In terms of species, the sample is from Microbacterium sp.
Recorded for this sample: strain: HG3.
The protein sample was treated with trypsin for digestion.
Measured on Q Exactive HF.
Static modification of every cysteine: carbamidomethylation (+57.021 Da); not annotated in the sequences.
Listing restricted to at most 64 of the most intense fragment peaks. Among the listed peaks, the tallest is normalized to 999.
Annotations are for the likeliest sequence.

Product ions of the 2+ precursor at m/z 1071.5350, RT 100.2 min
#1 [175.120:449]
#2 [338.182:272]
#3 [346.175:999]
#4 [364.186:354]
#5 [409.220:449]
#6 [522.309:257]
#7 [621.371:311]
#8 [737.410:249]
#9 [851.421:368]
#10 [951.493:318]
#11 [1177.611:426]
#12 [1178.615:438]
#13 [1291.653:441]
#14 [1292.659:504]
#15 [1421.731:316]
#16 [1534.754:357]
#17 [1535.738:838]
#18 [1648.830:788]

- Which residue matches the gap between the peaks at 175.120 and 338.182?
  The gap is 163.062, which matches tyrosine (Y), residue mass 163.063.

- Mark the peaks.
  175.120 (y1 +R); 338.182 (y2 +Y); 409.220 (y3 +A); 522.309 (y4 +I); 621.371 (y5 +V); 851.421 (y7 +DD); 1177.611 (y11); 1534.754 (y14 +NEN); 364.186 (b3 +YSL); 1291.653 (b12); 346.175 (b3-H2O); 1178.615 (y11 isotope); 1292.659 (b12 isotope)

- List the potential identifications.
  YSLMLNENGGIVDDVIAYR (0.99)

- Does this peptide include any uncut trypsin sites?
  No missed cleavages.